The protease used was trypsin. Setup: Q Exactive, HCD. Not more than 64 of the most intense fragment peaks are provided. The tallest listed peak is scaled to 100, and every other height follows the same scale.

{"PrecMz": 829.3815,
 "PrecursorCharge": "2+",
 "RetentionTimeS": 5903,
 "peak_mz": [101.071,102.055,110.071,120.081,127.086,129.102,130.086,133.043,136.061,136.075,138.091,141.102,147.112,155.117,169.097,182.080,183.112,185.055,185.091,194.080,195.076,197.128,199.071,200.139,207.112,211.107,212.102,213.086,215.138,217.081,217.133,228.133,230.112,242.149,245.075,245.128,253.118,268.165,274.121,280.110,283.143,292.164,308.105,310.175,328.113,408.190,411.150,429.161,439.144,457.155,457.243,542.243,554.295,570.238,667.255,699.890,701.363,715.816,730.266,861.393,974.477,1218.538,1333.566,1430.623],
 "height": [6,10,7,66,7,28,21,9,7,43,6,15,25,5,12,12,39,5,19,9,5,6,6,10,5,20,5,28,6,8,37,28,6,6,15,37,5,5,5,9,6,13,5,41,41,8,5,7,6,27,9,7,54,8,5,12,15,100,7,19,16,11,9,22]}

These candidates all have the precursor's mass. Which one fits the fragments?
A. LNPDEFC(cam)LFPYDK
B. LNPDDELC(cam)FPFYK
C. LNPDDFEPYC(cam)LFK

Candidate B.

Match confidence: secure, 99%
Peak assignments:
102.055 Imm-E
120.081 Imm-F
129.102 y1-H2O
130.086 y1-NH3
133.043 Imm-C(cam)
136.075 Imm-Y
147.112 y1
185.091 int(PD-CO)
200.139 a2
211.107 b2-NH3
212.102 int(NP)
213.086 int(PD)
217.081 int(DE-CO)
217.133 int(FP-CO)
228.133 b2
245.075 int(DE)
245.128 int(FP)
274.121 int(LC(cam))
280.110 int(C(cam)F-CO)
292.164 y2-H2O
308.105 int(C(cam)F)
310.175 y2
328.113 int(PDD)
408.190 int(PFY)
457.155 int(PDDE)
457.243 y3
554.295 y4
570.238 int(PDDEL)
667.255 b6-NH3
701.363 y5
715.816 y11²⁺
730.266 int(PDDELC(cam))
861.393 y6
974.477 y7
1218.538 y9
1333.566 y10
1430.623 y11